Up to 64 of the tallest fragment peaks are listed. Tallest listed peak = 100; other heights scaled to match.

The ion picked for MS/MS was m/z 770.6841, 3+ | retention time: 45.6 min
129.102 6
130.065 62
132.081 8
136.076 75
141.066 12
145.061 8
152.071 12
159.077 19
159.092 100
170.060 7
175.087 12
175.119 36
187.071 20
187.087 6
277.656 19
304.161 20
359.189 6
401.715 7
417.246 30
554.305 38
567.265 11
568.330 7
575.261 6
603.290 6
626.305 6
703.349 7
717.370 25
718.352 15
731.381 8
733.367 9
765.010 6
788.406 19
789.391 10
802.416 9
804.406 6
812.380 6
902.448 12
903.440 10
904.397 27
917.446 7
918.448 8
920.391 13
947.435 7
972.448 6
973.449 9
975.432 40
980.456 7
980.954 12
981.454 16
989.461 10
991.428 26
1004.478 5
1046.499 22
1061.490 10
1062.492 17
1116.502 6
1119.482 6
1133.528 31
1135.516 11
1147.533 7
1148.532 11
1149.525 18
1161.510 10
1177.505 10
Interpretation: GEYPRWDAW[Oxidation]SGSNAYHIER - long shot; or GEYPRW[Oxidation]DAWSGSNAYHIER - long shot; or GEYP[Oxidation]RWDAWSGSNAYHIER - long shot
Neutral mass: 2309.030 Da
Fragment assignments, assuming the first:
- 136.076: imm Y
- 145.061: int SG
- 159.077: a2
- 159.092: imm W
- 175.119: y1
- 187.071: b2
- 277.656: y4++
- 304.161: y2
- 359.189: y5++
- 417.246: y3
- 554.305: y4
- 567.265: y10++
- 603.290: b5
- 626.305: int PRWDA
- 717.370: y5
- 765.010: prec-NH3+++
- 788.406: y6
- 902.448: y7
- 904.397: b7
- 947.435: a8
- 972.448: y8-NH3
- 975.432: b8
- 980.954: y16++
- 981.454: y16++ M+1
- 1046.499: y9
- 1062.492: y17++
- 1116.502: y10-NH3
- 1133.528: y10
- 1177.505: b9

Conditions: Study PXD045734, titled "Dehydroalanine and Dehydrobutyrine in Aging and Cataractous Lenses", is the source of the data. Taxon: Homo sapiens. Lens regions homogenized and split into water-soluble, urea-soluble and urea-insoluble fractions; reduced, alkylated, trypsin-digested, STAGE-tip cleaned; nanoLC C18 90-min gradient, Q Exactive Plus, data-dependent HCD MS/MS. Recorded for this sample: material: lens fiber cells; extract: urea-insoluble fraction; lens region: inner nucleus. The proteins underwent trypsin digestion. Fragmentation method: HCD.